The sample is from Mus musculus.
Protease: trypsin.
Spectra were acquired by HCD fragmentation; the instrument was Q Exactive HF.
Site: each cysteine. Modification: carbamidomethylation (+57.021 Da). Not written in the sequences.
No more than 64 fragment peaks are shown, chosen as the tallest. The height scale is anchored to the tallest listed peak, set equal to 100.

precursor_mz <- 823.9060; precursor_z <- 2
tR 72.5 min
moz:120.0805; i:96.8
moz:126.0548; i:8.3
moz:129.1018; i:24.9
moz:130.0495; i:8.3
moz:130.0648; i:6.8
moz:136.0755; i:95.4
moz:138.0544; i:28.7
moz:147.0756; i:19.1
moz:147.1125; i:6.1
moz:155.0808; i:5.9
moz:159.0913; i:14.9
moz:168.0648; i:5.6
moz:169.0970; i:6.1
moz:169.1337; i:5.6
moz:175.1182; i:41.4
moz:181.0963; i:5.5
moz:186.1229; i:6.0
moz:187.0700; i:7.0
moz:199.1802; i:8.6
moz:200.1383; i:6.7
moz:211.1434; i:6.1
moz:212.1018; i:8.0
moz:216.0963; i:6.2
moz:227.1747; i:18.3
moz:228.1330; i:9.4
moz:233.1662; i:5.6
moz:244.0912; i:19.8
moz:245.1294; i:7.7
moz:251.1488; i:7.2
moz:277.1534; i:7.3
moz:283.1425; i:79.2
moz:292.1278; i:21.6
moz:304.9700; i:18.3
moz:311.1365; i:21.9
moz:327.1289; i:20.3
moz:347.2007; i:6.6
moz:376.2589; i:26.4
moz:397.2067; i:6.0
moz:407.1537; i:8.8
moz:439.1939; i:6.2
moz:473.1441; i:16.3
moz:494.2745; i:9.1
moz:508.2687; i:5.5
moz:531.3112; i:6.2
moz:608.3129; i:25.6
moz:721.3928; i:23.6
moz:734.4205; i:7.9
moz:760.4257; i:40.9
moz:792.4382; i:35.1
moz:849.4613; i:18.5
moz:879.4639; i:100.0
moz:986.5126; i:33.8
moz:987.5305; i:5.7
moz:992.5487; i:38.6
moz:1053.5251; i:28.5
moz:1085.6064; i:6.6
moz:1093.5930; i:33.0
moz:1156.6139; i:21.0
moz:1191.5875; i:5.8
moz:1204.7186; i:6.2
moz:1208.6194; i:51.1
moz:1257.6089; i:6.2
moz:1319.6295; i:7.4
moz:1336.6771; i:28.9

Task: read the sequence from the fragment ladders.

The uncharged mass of the precursor at m/z 823.9060 (2+) is 1645.797 Da.

y series (read from the C-terminus; start 19.018, water plus a proton):
y1 175.1182: +156.1004 = R
y3 347.2007: +172.0825 = a gap that could be A + T
y4 494.2745: +147.0738 = F
y5 608.3129: +114.0384 = N
y6 721.3928: +113.0799 = L/I
y7 792.4382: +71.0454 = A
y8 879.4639: +87.0257 = S
y9 992.5487: +113.0848 = L/I
y10 1093.5930: +101.0443 = T
y11 1208.6194: +115.0264 = D
y12 1336.6771: +128.0577 = Q
MH+ - last y ion: 310.13 = a gap that could be F + Y

From the N-terminus, the b series, with one proton (1.007) as its origin:
b2 311.1365: +310.1292 = a gap that could be F + Y
b3 439.1939: +128.0574 = Q

These singly charged ions give only part of the sequence: {310.1292}QDTLSALNF{172.0825}R. L is written for L/I.

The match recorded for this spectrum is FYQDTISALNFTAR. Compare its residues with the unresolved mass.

FY weighs 310.132, for the gap of 310.1292.
TA weighs 172.085, for the gap of 172.0825.
Total: 1645.810 Da calculated, 1645.797 Da from the precursor.

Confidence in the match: 99%
Assignments: 175.1182 [y1] | 347.2007 [y3] | 494.2745 [y4] | 608.3129 [y5] | 721.3928 [y6] | 792.4382 [y7] | 879.4639 [y8] | 992.5487 [y9] | 1093.5930 [y10] | 1208.6194 [y11] | 1336.6771 [y12] | 311.1365 [b2] | 439.1939 [b3] | 1191.5875 [y11-NH3] | 283.1425 [a2] | 200.1383 [int. LN-CO] | 216.0963 [int. QD-CO] | 228.1330 [int. LN] | 244.0912 [int. QD] | 292.1278 [int. YQ] | 407.1537 [int. YQD] | 120.0805 [Imm-F] | 136.0755 [Imm-Y]